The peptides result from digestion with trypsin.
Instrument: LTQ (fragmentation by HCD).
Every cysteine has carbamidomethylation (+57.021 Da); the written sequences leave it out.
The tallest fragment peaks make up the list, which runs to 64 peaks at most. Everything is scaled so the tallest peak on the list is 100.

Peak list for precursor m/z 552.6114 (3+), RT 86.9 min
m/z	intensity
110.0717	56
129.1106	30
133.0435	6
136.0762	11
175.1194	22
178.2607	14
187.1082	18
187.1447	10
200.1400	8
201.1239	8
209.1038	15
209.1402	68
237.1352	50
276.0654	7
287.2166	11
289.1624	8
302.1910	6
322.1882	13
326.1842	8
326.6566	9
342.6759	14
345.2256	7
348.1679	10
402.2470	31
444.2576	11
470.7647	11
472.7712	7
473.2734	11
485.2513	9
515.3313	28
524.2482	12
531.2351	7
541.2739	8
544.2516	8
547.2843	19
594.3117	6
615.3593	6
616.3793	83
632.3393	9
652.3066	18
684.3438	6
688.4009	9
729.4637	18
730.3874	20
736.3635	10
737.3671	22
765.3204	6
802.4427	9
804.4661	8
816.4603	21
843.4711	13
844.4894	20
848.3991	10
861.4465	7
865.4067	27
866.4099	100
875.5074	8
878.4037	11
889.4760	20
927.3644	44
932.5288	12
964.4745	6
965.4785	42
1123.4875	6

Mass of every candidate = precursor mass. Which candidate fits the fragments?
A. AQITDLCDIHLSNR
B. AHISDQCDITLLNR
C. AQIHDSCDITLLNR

Selected: B, AHISDQCDITLLNR.

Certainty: confident, 99%
Peak labels:
110.07 → immonium H
133.04 → immonium C(cam)
175.12 → y1
209.10 → b2
289.16 → y2
322.19 → b3
326.66 → b6^2
402.25 → y3
515.33 → y4
524.25 → b5
616.38 → y5
652.31 → b6
729.46 → y6
844.49 → y7
927.36 → b8
1123.49 → b10-H2O